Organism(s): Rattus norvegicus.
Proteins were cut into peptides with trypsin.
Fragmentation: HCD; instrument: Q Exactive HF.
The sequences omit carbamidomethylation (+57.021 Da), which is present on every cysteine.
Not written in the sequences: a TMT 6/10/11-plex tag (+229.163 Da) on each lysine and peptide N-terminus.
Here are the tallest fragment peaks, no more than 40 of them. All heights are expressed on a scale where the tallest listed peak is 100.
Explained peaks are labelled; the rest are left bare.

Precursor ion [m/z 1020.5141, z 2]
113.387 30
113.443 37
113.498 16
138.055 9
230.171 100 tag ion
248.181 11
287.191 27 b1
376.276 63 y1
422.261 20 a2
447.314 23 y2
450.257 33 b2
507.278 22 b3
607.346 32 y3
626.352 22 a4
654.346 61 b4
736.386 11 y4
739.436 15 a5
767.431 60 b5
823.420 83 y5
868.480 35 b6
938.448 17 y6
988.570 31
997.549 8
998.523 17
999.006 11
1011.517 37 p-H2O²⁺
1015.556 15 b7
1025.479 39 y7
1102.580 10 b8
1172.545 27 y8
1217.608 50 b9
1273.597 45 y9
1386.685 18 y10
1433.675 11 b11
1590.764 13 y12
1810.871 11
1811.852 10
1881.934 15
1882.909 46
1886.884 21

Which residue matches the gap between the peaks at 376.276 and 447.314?
Gap: 71.038 | Match: alanine (A) | Residue mass: 71.037

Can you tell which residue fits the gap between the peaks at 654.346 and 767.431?
The observed gap, 113.085, agrees with the residue mass of leucine or isoleucine (L/I), 113.084.

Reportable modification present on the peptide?
No, none.

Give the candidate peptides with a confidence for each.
{"GYGFITFSDSECAK": "high"}

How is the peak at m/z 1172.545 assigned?
m/z 1172.545: y8, the last 8 residues (FSDSECAK), charge 1+.